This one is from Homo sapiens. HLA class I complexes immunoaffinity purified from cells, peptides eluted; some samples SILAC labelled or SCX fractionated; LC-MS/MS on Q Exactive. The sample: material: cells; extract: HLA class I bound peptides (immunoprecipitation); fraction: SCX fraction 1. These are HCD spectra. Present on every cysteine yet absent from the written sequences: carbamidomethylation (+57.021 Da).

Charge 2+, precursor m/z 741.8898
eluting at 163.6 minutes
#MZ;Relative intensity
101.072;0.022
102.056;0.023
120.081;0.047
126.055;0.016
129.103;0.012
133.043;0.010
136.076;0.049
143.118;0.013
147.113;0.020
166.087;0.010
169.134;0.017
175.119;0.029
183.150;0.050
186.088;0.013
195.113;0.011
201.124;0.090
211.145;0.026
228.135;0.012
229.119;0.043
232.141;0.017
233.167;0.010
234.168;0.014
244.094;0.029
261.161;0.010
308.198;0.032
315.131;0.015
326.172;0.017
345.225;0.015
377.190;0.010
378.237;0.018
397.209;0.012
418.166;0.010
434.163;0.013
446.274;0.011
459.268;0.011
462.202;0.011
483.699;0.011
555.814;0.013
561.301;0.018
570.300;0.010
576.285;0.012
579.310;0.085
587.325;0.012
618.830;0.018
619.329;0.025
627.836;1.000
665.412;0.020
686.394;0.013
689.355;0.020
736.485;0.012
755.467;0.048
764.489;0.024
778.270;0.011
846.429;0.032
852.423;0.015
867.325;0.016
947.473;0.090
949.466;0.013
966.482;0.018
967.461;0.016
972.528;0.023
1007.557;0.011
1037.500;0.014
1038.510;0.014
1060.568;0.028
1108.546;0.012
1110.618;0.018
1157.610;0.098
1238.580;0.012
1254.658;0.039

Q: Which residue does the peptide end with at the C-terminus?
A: Arginine [R].

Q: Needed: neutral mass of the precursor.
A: 1481.765 Da, the result of (m/z minus 1.00728) times 2.

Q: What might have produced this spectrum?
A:
#1 DIPPITCVQNGLR (99%)

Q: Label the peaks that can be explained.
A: 101.072 (imm Q) | 133.043 (imm C(cam)) | 175.119 (y1) | 183.150 (int. IP-CO) | 195.113 (int. PP) | 201.124 (a2) | 211.145 (int. IP) | 228.135 (int. VQ) | 229.119 (b2) | 308.198 (int. IPP) | 326.172 (b3) | 345.225 (y3) | 459.268 (y4) | 570.300 (y5-NH3) | 579.310 (y10²⁺) | 587.325 (y5) | 618.830 (y11-H2O²⁺) | 619.329 (y11-NH3²⁺) | 627.836 (y11²⁺) | 686.394 (y6) | 846.429 (y7) | 947.473 (y8) | 1060.568 (y9) | 1157.610 (y10) | 1254.658 (y11)

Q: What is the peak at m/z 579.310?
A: For m/z 579.310, the assignment is y10²⁺: the last 10 residues (PITCVQNGLR), charge 2+.